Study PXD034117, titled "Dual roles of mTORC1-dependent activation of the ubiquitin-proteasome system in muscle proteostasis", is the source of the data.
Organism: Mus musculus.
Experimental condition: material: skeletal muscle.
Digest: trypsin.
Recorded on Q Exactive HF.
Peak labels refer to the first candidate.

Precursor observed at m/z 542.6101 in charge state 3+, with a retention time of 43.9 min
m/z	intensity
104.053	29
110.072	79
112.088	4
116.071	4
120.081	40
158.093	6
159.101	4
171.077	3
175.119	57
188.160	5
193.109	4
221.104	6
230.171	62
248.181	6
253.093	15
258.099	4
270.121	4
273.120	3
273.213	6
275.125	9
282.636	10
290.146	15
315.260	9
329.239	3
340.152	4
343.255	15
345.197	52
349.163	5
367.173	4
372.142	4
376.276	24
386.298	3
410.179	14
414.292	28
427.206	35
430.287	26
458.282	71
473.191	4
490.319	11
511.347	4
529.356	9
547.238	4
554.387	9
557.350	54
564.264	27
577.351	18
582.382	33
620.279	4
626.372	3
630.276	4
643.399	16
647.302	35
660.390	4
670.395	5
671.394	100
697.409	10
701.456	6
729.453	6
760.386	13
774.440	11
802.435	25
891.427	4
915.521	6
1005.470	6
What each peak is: 175.119 y1; 290.146 y2; 427.206 y3; 564.264 y4; 282.636 y4++; 345.197 b1; 458.282 b2; 557.350 b3; 671.394 b4; 802.435 b5; 915.521 b6; 158.093 y1-NH3; 273.120 y2-NH3; 410.179 y3-NH3; 547.238 y4-NH3; 647.302 y5-CH4SO; 760.386 y6-CH4SO; 891.427 y7-CH4SO; 1005.470 y8-CH4SO; 430.287 a2; 529.356 a3; 643.399 a4; 774.440 a5; 253.093 internal HD; 275.125 internal HH; 104.053 immonium M; 110.072 immonium H; 112.088 immonium R-NH3; 230.171 whole tag
Rank 1: [TMT6plex]-DIVNMLM[Oxidation]HHDR
Conf.: firm, 99%
Modified residues: a TMT 6/10/11-plex tag on the N-terminus and oxidation on M7
Bonds covered: 10 of 10
Stretches of unproven order: none